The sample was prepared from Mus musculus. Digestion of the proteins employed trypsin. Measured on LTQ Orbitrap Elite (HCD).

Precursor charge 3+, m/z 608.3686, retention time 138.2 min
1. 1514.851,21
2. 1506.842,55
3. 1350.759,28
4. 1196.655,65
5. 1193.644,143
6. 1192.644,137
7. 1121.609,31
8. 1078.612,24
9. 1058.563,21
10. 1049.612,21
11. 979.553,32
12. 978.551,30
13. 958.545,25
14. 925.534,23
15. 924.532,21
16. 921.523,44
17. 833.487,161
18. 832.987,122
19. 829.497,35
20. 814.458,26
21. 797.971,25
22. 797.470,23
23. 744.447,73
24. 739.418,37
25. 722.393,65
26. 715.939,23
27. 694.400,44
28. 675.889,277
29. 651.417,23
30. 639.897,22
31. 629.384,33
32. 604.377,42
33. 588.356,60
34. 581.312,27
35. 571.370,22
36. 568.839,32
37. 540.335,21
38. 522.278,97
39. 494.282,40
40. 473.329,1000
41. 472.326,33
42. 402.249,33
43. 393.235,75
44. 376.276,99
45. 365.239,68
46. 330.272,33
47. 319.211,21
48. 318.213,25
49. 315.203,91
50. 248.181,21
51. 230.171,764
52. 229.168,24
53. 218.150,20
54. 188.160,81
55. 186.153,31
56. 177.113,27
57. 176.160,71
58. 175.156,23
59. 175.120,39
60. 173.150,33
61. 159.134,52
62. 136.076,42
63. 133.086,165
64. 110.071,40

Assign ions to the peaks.
473.329,y2
230.171,cleaved tag
675.889,b8 2+
376.276,y1
522.278,b2
393.235,b1
744.447,y5
365.239,a1
722.393,b4
588.356,y3
694.400,a4
136.076,immonium Y
494.282,a2
629.384,int. K[+229.1629]GVD
568.839,b6 2+
1350.759,b8
581.312,a3
651.417,y8 2+
715.939,y9 2+
540.335,b5 2+

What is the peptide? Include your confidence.
[+229.1629]-YESLK[+229.1629]GVDPK[+229.1629]
Assignment confidence: secure
Competing matches: n/a

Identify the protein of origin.
Large ribosomal subunit protein eL29 (Rpl29, P47915), residues 29 to 38; it is shared, with other genes numbering 1.

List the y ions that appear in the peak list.
y1, y2, y3, y5, y8 and y9.